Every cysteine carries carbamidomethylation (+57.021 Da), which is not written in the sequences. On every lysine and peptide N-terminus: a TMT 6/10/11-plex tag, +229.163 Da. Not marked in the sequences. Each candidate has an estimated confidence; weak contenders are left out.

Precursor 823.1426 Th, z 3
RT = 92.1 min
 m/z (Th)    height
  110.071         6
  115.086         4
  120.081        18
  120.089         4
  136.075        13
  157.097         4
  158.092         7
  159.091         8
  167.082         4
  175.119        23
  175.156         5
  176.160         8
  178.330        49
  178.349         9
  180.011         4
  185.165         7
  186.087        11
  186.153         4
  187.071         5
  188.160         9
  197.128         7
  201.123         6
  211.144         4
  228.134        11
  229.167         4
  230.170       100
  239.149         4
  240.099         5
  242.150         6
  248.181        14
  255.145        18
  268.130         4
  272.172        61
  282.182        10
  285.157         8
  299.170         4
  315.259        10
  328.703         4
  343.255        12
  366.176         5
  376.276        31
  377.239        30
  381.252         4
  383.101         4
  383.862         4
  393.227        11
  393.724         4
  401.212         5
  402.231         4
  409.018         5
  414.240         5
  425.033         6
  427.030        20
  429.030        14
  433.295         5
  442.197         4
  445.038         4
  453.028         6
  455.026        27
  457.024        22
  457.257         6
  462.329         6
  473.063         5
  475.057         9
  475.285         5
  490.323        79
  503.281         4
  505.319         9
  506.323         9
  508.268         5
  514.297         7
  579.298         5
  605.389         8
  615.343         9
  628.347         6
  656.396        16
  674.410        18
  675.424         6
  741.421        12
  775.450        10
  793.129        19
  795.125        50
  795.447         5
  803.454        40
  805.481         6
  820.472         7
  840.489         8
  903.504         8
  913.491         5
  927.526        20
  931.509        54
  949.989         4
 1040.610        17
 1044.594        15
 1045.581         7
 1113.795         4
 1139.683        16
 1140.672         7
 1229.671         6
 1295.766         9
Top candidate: FLPSEQIQGVVISVINLEPR
Certainty: very strong, 99%
Mods: only the fixed ones
Chemical formula: C110[13C]4H188N27[15N]O32
Error: +0.4 ppm
Matched intensity: 49%
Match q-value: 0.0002
Neutral mass: 2466.406 Da
Order not fixed by the main ion series: P3-S4
Assignments: 175.119 [y1+ +R], 272.172 [y2+ +P], 401.212 [y3+ +E], 514.297 [y4+ +L], 628.347 [y5+ +N], 741.421 [y6+ +I], 840.489 [y7+ +V], 927.526 [y8+ +S], 1040.610 [y9+ +I], 1139.683 [y10+ +V], 1295.766 [y12+ +GV], 377.239 [b1+ +F], 490.323 [b2+ +L], 674.410 [b4+ +PS], 803.454 [b5+ +E], 931.509 [b6+ +Q], 1044.594 [b7+ +I], 1229.671 [b9+ +QG], 158.092 [y1-NH3+], 255.145 [y2-NH3+], 656.396 [b4-H2O+], 913.491 [b6-H2O+], 462.329 [a2+], 285.157 [QGV internal], 299.170 [IQG internal], 442.197 [PSEQ internal], 120.081 [imm F], 230.170 [whole tag]

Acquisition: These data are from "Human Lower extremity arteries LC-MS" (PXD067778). Organism: Homo sapiens. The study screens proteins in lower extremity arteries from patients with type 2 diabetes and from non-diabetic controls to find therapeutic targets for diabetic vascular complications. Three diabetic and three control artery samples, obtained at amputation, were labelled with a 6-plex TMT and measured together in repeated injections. Protease for the digest: trypsin. Spectra from TripleTOF 5600, fragmentation method HCD.